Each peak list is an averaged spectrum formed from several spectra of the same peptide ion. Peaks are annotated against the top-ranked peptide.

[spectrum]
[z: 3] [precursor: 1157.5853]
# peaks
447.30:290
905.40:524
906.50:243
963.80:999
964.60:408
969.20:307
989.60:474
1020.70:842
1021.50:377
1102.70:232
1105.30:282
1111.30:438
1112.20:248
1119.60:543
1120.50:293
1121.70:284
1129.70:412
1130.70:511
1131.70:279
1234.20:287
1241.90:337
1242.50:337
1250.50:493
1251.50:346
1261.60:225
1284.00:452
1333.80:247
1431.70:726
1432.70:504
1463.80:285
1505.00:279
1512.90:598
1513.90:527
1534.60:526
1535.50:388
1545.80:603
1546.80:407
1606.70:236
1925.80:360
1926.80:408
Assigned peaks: 447.30 y3; 905.40 y7; 906.50 y7 isotope; 963.80 y16^2; 969.20 b18^2; 989.60 b9; 1020.70 y17^2; 1105.30 y19^2; 1111.30 b21^2; 1119.60 y9; 1120.50 y9 isotope; 1234.20 b23^2; 1241.90 y22^2; 1250.50 y10; 1251.50 y10 isotope; 1261.60 b12; 1284.00 b24^2; 1333.80 b25^2; 1431.70 b14; 1432.70 b14 isotope; 1512.90 b28^2; 1534.60 y13; 1535.50 y13 isotope; 1545.80 b15; 1925.80 y16; 1926.80 y16 isotope
Candidate: LHQGIDILVSNAAVNPFFGNLMDVTEEVWNK
Estimated probability: 90%
Lower-ranked matches: none close
Formula: C157H240N40O47S | Monoisotopic mass: 3469.7340 Da | Share of listed intensity explained: 71% | Bond coverage: 11 of 30 | Order not shown by the fragments: L1-V9, S10-A12, A13-V14, P16-F18, G19-L21, E26-V28, W29-K31

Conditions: Origin (species): Rattus norvegicus. The experiment used CID for fragmentation. MS2 resolution: low (0.5 m/z tolerance).